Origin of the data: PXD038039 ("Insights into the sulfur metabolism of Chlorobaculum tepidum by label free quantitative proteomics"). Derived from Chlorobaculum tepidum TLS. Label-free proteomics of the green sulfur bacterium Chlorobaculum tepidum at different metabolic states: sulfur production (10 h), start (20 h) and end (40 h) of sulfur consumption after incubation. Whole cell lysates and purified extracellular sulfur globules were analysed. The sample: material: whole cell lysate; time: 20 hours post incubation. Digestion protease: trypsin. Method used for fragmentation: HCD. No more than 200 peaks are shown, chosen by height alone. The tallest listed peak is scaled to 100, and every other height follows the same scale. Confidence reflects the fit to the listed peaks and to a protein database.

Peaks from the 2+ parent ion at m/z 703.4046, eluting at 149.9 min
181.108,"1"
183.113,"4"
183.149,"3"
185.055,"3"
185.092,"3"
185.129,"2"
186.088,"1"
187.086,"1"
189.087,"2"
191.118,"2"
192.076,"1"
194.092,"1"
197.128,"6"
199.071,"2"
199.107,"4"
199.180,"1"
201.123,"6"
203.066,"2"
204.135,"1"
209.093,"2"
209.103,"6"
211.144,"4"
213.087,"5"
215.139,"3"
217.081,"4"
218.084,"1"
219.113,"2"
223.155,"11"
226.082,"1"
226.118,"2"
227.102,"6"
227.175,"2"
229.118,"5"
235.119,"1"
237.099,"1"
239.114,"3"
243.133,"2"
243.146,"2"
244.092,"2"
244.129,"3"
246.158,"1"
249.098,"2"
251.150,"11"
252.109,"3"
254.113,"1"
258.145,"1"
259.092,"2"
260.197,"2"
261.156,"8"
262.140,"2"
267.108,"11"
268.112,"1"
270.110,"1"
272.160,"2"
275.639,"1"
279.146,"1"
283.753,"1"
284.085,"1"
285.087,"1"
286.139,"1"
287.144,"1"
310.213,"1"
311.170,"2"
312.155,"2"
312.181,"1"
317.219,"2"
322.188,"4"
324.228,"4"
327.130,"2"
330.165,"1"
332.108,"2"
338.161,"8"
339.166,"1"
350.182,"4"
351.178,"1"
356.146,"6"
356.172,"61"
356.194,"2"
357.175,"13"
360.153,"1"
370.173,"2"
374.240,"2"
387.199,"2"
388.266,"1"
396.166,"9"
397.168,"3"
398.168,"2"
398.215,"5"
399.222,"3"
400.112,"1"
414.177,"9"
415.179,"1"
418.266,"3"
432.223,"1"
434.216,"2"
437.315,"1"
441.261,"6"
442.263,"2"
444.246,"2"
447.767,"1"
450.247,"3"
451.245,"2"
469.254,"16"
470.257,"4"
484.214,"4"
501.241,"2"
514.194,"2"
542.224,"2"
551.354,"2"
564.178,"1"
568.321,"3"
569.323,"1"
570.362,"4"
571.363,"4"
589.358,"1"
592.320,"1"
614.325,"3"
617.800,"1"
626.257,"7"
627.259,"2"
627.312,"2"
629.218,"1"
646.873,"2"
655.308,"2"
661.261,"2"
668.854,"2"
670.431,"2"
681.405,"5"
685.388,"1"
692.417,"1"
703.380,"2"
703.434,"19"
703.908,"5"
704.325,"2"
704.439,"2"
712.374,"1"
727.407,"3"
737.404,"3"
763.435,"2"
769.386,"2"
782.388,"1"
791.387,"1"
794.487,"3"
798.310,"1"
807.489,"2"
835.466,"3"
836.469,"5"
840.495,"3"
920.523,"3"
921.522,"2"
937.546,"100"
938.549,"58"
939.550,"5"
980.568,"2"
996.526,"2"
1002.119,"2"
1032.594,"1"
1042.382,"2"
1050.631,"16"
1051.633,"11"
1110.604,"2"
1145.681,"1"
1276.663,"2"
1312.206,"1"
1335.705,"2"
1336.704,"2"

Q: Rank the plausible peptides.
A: FAHLPLLLNPDR 99%

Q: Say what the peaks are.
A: y3 at 387.20, y4 at 501.24, y5 at 614.33, y6 at 727.41, y7 at 840.50, y8 at 937.55, y9 at 1050.63, b2 at 219.11, b3 at 356.17, b4 at 469.25, y3-17 at 370.17, y4-17 at 484.21, y8-17 at 920.52, b3-18 at 338.16, a2 at 191.12, a4 at 441.26, internal-AH-28 at 181.11, internal-LP-28 at 183.15, internal-PD-28 at 185.09, internal-LL-28 at 199.18, internal-AH at 209.10, internal-LP at 211.14, internal-PD at 213.09, internal-HL-28 at 223.16, internal-LL at 227.18, internal-HL at 251.15, internal-AHL at 322.19, internal-LPL at 324.23, internal-NPD at 327.13, internal-LPLL at 437.32, internal-PLLLN at 551.35, b3-18 isotope at 339.17, b3 isotope at 357.18, a4 isotope at 442.26, b4 isotope at 470.26, y8-17 isotope at 921.52, y8 isotope at 938.55, y8 2nd isotope at 939.55, y9 isotope at 1051.63
Likely also present: HEFPDWDDSGTTSPEEWILVAHNK (4+, m/z 703.32): y2 at 261.16, b2 at 267.11, y3 at 398.22, b3 at 414.18, y5 at 568.32, b5 at 626.26, y6 at 681.41, y7 at 794.49, y8 at 980.57, y11 at 1335.71